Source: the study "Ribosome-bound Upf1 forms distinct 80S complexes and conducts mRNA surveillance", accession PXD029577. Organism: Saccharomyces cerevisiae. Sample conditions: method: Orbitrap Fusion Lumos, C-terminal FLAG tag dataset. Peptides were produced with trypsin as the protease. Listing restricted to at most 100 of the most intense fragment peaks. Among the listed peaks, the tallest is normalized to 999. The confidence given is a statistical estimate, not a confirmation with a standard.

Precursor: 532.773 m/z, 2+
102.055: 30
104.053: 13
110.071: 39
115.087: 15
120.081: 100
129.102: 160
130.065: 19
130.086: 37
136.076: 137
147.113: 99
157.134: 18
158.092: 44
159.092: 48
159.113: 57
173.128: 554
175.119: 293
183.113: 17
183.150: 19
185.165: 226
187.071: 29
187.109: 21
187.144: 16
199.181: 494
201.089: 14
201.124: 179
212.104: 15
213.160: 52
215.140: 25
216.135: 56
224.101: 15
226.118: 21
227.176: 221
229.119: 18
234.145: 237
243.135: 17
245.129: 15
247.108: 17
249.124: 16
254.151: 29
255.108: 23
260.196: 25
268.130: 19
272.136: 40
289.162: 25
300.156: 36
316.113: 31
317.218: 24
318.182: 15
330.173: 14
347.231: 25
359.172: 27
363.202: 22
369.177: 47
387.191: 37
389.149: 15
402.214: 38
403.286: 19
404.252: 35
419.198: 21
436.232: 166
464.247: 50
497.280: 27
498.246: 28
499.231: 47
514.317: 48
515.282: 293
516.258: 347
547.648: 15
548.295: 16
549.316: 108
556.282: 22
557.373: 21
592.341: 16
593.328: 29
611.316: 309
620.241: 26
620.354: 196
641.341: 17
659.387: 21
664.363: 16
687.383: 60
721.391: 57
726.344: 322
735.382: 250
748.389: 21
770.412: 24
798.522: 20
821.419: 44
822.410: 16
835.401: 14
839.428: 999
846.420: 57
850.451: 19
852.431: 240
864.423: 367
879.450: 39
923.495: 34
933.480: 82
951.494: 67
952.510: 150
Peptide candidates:
1. SLEDAIFNR [secure]
Mods: none; Formula: C46H73N13O16; Intensity explained: 29%; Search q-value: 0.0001; Protein's organism: Saccharomyces cerevisiae; Observed mass: 1063.531 Da; Order not fixed by the main ion series: S1-L2
Interpreted peaks: 173.13: a2; 864.42: y7; 175.12: y1; 735.38: y6; 620.35: y5; 201.12: b2; 436.23: y3; 549.32: y4; 120.08: immonium F; 846.42: y7-H2O; 158.09: y1-NH3; 272.14: y2-NH3; 300.16: internal-DAI; 316.11: internal-EDA; 102.06: immonium E; 289.16: y2; 183.11: b2-H2O
Likely also present: IILDFTTSR, charge 2, m/z 533.30; its peaks: 227.18: b2; 363.20: y3; 464.25: y4; 611.32: y5; 726.34: y6; 839.43: y7; 952.51: y8